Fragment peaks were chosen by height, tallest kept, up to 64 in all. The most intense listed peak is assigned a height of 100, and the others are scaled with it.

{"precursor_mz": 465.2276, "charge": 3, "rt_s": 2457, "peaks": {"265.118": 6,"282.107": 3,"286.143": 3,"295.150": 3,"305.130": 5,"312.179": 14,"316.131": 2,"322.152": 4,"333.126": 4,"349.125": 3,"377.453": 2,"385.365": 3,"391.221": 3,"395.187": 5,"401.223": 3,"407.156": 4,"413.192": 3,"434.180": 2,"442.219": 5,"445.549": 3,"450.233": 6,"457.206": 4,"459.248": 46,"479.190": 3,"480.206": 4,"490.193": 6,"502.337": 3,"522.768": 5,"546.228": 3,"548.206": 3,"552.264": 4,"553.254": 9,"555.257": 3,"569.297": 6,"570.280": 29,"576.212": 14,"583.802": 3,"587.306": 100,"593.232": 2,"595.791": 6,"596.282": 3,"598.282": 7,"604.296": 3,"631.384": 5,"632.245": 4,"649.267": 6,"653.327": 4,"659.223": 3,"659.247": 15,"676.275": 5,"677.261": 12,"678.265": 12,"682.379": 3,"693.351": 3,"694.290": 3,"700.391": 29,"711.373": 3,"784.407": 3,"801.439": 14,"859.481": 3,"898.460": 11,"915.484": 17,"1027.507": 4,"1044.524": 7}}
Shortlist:
- WYENTLQFHR 0.99
Modified residues: none
Chemical formula: C65H88N18O17
Theoretical neutral mass: 1392.6575 Da
Precursor mass error: +2.5 ppm
Explained intensity: 69%
Backbone bonds with an ion: 8 of 9
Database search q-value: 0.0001
Residues whose order the peaks leave open: H9-R10
Peak labels:
295.15: y2-NH3
312.18: y2
322.15: a2
401.22: y6++
407.16: internal YEN
413.19: internal QFH
442.22: y3-NH3
459.25: y3
479.19: b3
522.77: y8++
569.30: y4-H2O
570.28: y4-NH3
576.21: b4-NH3
587.31: y4
593.23: b4
595.79: y9-NH3++
604.30: y9++
676.28: b5-H2O
677.26: b5-NH3
694.29: b5
700.39: y5
784.41: y6-NH3
801.44: y6
898.46: y7-NH3
915.48: y7
1027.51: y8-NH3
1044.52: y8

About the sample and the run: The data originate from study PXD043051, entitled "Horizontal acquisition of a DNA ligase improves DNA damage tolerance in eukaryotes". Sample organism: Adineta vaga. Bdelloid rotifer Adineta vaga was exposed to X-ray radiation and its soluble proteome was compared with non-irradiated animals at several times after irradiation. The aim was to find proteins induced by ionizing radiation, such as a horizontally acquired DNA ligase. Sample details: material: whole animal soluble protein extract. Protease used: trypsin. These spectra were measured on timsTOF Pro.